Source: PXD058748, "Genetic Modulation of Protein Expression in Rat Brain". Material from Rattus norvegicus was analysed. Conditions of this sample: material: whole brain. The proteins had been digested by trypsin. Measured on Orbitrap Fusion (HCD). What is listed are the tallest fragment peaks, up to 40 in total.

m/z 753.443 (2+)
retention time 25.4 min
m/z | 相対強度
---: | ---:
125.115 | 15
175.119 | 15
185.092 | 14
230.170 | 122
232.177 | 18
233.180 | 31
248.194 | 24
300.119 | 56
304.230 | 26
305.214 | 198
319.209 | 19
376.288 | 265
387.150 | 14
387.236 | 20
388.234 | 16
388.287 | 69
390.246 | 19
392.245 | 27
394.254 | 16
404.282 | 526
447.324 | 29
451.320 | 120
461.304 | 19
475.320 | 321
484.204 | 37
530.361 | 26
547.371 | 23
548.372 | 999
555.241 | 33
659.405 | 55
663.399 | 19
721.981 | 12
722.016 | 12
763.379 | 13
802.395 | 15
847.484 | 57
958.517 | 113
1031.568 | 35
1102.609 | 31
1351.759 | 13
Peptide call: (+304.21)-VAPSPSDPK(+304.21)
Probability: 0.99
PTMs: a TMTpro tag on the N-terminus and a TMTpro tag on K9
Intensity explained: 84%
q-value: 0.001
Protein: Cap-specific mRNA (nucleoside-2'-O-)-methyltransferase 1 (Cmtr1, Q5U2Z5)
Residues: 546-554
Taxon: Rattus norvegicus
Assigned peaks: internal PS = 185.092 | internal PSD = 300.119 | intact tag = 305.214 | a1 = 376.288 | internal SPSD = 387.150 | b1 = 404.282 | a2 = 447.324 | y1 = 451.320 | b2 = 475.320 | internal PSPSD = 484.204 | y2-H2O = 530.361 | y2 = 548.372 | b4 = 659.405 | y3 = 663.399 | y5 = 847.484 | b7 = 958.517 | y7 = 1031.568 | y8 = 1102.609